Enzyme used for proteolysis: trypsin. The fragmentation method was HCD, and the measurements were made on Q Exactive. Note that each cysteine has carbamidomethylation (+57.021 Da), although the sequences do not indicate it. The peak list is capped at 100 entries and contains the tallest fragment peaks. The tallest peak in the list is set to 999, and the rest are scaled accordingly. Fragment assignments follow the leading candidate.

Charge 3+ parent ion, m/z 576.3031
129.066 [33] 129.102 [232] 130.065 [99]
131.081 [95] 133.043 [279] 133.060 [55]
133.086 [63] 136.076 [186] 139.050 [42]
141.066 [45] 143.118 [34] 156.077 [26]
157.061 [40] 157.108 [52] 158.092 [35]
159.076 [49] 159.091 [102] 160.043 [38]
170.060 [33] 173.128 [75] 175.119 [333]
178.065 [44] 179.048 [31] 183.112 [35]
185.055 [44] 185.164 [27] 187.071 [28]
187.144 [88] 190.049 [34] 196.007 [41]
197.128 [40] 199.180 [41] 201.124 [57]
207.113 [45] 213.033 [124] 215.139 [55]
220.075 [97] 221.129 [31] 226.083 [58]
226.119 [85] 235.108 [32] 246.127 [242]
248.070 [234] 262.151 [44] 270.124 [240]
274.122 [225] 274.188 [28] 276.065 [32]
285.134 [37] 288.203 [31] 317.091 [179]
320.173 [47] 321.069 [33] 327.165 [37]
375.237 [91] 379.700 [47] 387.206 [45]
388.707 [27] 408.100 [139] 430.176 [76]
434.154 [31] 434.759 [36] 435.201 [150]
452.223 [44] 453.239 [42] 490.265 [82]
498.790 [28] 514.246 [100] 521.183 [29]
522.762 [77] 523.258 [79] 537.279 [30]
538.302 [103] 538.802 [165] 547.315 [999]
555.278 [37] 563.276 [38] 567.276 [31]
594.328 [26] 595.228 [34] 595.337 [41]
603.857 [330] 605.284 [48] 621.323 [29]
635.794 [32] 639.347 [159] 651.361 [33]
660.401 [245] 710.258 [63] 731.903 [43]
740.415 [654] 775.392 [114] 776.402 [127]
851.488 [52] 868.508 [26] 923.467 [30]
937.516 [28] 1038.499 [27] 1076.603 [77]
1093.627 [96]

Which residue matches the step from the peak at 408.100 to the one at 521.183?
Gap 113.083: leucine or isoleucine (L/I), residue mass 113.084.

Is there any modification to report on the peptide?
No modification to report.

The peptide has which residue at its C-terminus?
Arginine, symbol R.

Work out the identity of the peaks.
175.119 is y1 +R, 288.203 is y2 +L, 868.508 is y7, 434.759 is y7²⁺, 498.790 is y8²⁺ +Q, 1093.627 is y9 +P, 547.315 is y9²⁺, 603.857 is y10²⁺ +I, 660.401 is y11²⁺ +L, 740.415 is y12²⁺ +C, 248.070 is b2 +SC, 408.100 is b3 +C, 521.183 is b4 +L, 157.108 is y1-H2O, 158.092 is y1-NH3, 851.488 is y7-NH3, 1076.603 is y9-NH3, 538.802 is y9-NH3²⁺, 595.337 is y10-NH3²⁺, 731.903 is y12-NH3²⁺, 220.075 is a2, 173.128 is internal TV-CO, 183.112 is internal TV-H2O, 201.124 is internal TV, 226.119 is internal PQ, 246.127 is internal CL-CO, 274.122 is internal CL, 321.069 is internal CC, 327.165 is internal PQT, 387.206 is internal CLI, 434.154 is internal CCL, 133.043 is immonium C(cam)

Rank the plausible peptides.
SCCLIPQTVSHRLR
Probability correct: 99%
Not ruled out: -

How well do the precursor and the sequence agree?
From the calculated m/z, 576.2995, an error of +6.2 ppm follows.

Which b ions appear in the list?
b2, b3 and b4.

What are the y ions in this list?
y1, y2, y7, y8, y9, y10, y11 and y12.